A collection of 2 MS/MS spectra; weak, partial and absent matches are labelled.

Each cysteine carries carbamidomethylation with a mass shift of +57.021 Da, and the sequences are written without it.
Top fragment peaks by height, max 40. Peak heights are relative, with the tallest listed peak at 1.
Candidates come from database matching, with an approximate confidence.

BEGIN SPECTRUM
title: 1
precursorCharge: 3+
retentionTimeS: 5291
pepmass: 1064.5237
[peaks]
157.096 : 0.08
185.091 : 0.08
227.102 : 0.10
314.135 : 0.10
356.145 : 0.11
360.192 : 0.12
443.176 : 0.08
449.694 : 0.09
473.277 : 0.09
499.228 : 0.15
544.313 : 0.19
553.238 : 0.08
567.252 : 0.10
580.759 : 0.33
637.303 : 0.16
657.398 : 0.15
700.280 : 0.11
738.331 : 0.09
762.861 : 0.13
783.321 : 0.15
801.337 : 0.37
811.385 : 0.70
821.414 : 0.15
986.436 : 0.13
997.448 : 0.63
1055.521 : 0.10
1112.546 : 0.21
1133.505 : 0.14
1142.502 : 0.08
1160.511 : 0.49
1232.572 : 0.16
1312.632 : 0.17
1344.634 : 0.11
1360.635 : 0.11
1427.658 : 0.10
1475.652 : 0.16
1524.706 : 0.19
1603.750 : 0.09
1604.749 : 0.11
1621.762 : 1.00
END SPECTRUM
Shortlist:
* PSEEGAETPVYLALLPPDAEGPHGQFVQDK [very weak, 35%]
* SPEEGAETPVYLALLPPDAEGPHGQFVQDK [very weak, 35%]
* something else [very weak, 30%]
Measured neutral mass: 3190.549 Da
Matched peaks (best match): 821.41 [y7], 1055.52 [y9], 1112.55 [y10], 1312.63 [y12], 1427.66 [y13], 1524.71 [y14], 762.86 [y14^2], 1621.76 [y15], 811.39 [y15^2], 185.09 [b2], 314.14 [b3], 443.18 [b4], 700.28 [b7], 997.45 [b10], 1160.51 [b11], 1344.63 [b13], 1603.75 [y15-18], 1604.75 [y15-17], 783.32 [b8-18], 1142.50 [b11-18], 157.10 [a2], 360.19 [int. PVY], 473.28 [int. PVYL], 544.31 [int. PVYLA], 657.40 [int. PVYLAL]

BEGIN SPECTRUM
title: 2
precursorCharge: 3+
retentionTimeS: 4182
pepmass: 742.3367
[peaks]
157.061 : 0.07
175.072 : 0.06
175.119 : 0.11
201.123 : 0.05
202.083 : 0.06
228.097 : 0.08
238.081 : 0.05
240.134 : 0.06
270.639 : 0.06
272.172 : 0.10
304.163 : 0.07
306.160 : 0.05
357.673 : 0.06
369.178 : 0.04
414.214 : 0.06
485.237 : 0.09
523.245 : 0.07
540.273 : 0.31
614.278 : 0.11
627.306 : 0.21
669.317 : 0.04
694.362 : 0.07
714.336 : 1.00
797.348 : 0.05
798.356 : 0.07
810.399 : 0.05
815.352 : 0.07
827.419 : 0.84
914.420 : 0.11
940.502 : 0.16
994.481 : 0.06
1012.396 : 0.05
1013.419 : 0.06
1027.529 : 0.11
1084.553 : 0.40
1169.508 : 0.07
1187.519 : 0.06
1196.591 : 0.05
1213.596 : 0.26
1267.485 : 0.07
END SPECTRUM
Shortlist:
* SSAGSLES(+79.97)NVEGSIISSPHMR [weak, 45%]
* SSAGS(+79.97)LESNVEGSIISSPHMR [weak, 40%]
* SS(+79.97)AGSLESNVEGSIISSPHMR [very weak, 5%]
* S(+79.97)SAGSLESNVEGSIISSPHMR [very weak, 5%]
From protein: IQ motif and Sec7 domain 1 (Iqsec1, E9PUA3)
Measured neutral mass: 2223.988 Da
Matched peaks (best match): 175.12 [y1], 306.16 [y2], 540.27 [y4], 270.64 [y4^2], 627.31 [y5], 714.34 [y6], 357.67 [y6^2], 827.42 [y7], 414.21 [y7^2], 940.50 [y8], 1027.53 [y9], 1084.55 [y10], 1213.60 [y11], 797.35 [y14^2], 175.07 [b2], 1012.40 [b10], 523.25 [y4-17], 810.40 [y7-17], 157.06 [b2-18], 228.10 [b3-18], 485.24 [b6-18], 614.28 [b7-18], 815.35 [b9-98], 914.42 [b10-98], 1187.52 [b13-98], 1267.49 [b13-18], 201.12 [int. SL]

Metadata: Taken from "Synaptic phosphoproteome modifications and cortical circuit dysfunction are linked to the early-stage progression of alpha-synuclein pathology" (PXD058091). The sample was sourced from Mus musculus. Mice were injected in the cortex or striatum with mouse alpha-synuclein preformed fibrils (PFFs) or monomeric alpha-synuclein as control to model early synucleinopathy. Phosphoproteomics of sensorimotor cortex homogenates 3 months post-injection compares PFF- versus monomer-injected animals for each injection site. Peptides were generated by digestion with trypsin. The spectra come from Orbitrap Fusion Lumos, and fragmentation was by HCD.